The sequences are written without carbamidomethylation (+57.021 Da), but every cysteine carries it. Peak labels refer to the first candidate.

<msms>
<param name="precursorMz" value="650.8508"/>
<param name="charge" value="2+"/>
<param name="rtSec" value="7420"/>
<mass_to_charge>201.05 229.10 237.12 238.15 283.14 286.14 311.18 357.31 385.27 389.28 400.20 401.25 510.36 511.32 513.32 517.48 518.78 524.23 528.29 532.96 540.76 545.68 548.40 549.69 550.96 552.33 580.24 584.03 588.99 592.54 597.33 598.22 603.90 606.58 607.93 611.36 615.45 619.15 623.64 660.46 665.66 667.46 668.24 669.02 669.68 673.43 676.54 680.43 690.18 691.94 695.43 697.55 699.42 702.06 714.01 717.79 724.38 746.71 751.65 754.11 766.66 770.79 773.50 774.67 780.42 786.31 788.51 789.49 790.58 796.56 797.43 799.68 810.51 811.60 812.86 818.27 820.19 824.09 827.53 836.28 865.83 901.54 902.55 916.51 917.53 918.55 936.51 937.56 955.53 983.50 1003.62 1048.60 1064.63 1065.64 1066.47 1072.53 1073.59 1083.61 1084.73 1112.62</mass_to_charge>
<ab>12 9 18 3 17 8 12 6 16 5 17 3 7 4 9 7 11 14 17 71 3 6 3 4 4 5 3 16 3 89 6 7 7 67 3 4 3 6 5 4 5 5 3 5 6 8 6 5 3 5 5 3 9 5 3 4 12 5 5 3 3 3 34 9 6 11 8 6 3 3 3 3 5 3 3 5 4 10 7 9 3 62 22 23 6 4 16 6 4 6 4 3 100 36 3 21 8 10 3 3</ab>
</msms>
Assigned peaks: y2 (237.12); y3 (400.20); y4 (528.29); y6 (788.51); y7 (916.51); y9 (1072.53); b2 (229.10); b3 (286.14); b4 (385.27); b5 (513.32); b6 (660.46); b7 (773.50); b8 (901.54); b9 (1064.63); b9++ (532.96); b10++ (606.58); a2 (201.05); a4 (357.31); y3 13C (401.25); b7 13C (774.67); b8 13C (902.55); y7 13C (917.53); b9 13C (1065.64); y9 13C (1073.59)
Candidate: DIGVKFLQYFA
Posterior probability: 0.99
Modified residues: none; Calculated mass: 1299.6863 Da; Mass error: +0.6 ppm; Matched intensity: 53%; Bond coverage: 9 of 10; Organism: Schizosaccharomyces pombe; Measured neutral mass: 1299.687 Da

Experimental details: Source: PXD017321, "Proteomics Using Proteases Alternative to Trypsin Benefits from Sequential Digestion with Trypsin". The material is from Schizosaccharomyces pombe OY26. Conditions of this sample: strain: oy26; material: whole cell lysate; extract: in-gel digest with AspN. The digestion used Asp-N. The fragmentation method was CID, and the measurements were made on LTQ Orbitrap Elite. MS2 resolution: low (0.5 m/z tolerance).